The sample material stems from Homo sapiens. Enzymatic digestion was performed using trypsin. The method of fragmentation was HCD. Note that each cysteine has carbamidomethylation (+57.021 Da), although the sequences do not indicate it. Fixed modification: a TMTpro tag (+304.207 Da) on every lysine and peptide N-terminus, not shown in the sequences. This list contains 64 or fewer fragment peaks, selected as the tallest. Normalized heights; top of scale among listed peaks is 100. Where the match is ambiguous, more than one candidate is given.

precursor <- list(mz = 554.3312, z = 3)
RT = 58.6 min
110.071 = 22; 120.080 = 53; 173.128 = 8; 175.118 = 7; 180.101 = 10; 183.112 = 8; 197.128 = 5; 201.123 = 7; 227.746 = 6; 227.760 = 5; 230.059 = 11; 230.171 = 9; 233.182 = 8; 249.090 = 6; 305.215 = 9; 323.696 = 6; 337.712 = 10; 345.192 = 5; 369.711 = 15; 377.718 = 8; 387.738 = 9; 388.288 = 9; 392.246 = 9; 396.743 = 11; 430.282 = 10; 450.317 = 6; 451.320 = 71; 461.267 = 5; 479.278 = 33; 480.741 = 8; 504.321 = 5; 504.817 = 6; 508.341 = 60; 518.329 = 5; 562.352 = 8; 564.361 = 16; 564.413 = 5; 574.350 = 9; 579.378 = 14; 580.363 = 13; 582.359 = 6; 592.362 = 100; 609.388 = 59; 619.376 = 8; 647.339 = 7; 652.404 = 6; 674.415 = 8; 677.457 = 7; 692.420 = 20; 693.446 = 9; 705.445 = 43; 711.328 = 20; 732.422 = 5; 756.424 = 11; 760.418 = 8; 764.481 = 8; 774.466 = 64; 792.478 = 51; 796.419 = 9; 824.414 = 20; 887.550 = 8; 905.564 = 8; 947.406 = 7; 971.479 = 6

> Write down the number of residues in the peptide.
Peptide length = 10 residues.

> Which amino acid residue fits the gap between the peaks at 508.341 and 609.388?
Taking the difference yields 101.047, in agreement with threonine (T), residue mass 101.048.

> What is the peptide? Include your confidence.
  SSLLSLM[Oxidation]TGK [almost certain]

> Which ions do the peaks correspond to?
ion	m/z
int(SL-CO)	173.128
int(SL-H2O)	183.112
int(SL)	201.123
int(M[Oxidation]T)	249.090
whole tag	305.215
y4-H2O++	369.711
b1	392.246
y1	451.320
b2-H2O	461.267
b2	479.278
y2	508.341
a3	564.361
b3-H2O	574.350
b3	592.362
y3	609.388
b4	705.445
y4	756.424
a5	764.481
b5-H2O	774.466
b5	792.478
b6-H2O	887.550
b6	905.564

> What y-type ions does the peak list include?
y1, y2, y3 and y4.